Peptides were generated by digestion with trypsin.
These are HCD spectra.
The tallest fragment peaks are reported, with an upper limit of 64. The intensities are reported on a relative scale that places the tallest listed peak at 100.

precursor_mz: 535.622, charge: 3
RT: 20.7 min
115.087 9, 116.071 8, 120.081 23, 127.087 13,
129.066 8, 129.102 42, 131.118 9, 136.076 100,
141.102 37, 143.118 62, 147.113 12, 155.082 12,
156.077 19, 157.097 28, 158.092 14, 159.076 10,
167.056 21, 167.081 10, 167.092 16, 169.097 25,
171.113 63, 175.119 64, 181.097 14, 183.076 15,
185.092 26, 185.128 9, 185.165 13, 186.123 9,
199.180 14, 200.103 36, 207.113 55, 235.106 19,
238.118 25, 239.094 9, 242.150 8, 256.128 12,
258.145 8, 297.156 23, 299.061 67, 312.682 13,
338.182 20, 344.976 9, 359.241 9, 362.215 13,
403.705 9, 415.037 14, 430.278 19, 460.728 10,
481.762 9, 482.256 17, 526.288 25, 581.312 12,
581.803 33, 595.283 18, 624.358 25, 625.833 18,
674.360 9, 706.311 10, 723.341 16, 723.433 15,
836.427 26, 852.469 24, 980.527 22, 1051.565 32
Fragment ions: y(1)+ at 175.119, b(2)+ at 171.113, a(2)+ at 143.118, y(10)-NH3++ at 581.803, y(9)+ at 1051.565, ASP-H2O internal at 238.118, y(5)+ at 624.358, y(9)++ at 526.288, y(7)+ at 852.469, PAQ internal at 297.156, y(8)+ at 980.527, y(4)+ at 430.278, y(11)++ at 625.833, y(8)-NH3++ at 482.256, y(6)+ at 723.433, y(1)-NH3+ at 158.092, y(6)++ at 362.215, y(5)++ at 312.682, y(10)-H2O++ at 581.312, ASP internal at 256.128, y(3)+ at 359.241, y(12)++ at 674.360, y(8)-H2O++ at 481.762, b(3)+ at 258.145
Candidate: VASPAQAQEVH(+57.02)AALR
Confidence: good, 90%
Alternatives: none
Modified residues: carbamidomethylation on H11
Monoisotopic mass: 1603.8431 Da
Explained intensity: 41%
Precursor neutral mass: 1603.844 Da